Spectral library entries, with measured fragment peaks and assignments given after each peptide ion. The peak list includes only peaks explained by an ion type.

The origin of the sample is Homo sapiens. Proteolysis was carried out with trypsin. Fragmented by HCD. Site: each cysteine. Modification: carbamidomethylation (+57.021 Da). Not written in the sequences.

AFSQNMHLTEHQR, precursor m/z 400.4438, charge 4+
[
mz[110.071] = 14 imm H
mz[120.081] = 100 imm F
mz[175.119] = 11 y1
mz[191.118] = 38 a2
mz[216.098] = 11 internal SQ
mz[219.112] = 5 b2
mz[220.622] = 5 y3 2+
mz[223.155] = 2 internal HL-CO
mz[251.150] = 3 internal HL
mz[269.105] = 2 internal MH
mz[303.176] = 8 y2
mz[330.141] = 2 internal SQN
mz[383.149] = 7 internal NMH
mz[392.210] = 4 y6 2+
mz[440.236] = 14 y3
mz[460.739] = 17 y7 2+
mz[460.887] = 7 y11 3+
mz[526.256] = 2 y8 2+
mz[569.275] = 8 y4
mz[574.764] = 5 y9-NH3 2+
mz[583.282] = 16 y9 2+
mz[638.798] = 13 y10-NH3 2+
mz[647.308] = 2 y10 2+
mz[653.300] = 4 y5-NH3
mz[670.326] = 27 y5
mz[690.823] = 8 y11 2+
mz[691.324] = 8 y11 2+ iso1
mz[783.408] = 22 y6
mz[920.472] = 8 y7
]
Reliability: 0.99